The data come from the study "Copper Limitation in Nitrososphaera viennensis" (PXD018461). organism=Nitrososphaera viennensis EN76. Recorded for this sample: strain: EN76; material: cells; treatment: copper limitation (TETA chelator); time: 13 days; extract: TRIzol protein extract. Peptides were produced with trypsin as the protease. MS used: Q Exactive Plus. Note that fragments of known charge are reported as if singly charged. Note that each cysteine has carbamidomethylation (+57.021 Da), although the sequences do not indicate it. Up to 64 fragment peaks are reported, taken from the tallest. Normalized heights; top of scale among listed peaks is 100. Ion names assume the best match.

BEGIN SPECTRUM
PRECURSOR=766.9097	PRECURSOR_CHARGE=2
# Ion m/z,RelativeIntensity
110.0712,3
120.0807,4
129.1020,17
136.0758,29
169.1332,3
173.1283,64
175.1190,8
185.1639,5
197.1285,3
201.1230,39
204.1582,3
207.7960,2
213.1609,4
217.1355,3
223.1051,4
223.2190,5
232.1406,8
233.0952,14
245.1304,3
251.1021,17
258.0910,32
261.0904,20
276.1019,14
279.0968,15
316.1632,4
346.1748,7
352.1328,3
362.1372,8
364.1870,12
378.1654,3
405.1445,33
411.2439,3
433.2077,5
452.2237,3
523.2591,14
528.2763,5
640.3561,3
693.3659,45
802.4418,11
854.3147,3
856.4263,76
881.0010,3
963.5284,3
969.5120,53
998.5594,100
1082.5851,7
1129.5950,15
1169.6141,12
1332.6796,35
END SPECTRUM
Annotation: y1+ +R 175.1190 | y3+ +NY 452.2237 | y4+ +A 523.2591 | y6+ +GL 693.3659 | y7+ +Y 856.4263 | y8+ +L 969.5120 | y9+ +L 1082.5851 | y10+ +S 1169.6141 | y11+ +Y 1332.6796 | b2+ +TV 201.1230 | b3+ +Y 364.1870 | b3-H2O+ 346.1748 | b4-H2O+ 433.2077 | a2+ 173.1283 | internal-YS-CO 223.1051 | internal-YS 251.1021 | immonium Y 136.0758
Candidate sequences:
- TVYSLLYGLANYR - confident
PTMs: none; Elemental formula: C72H109N17O20; Precursor mass error: +0.9 ppm; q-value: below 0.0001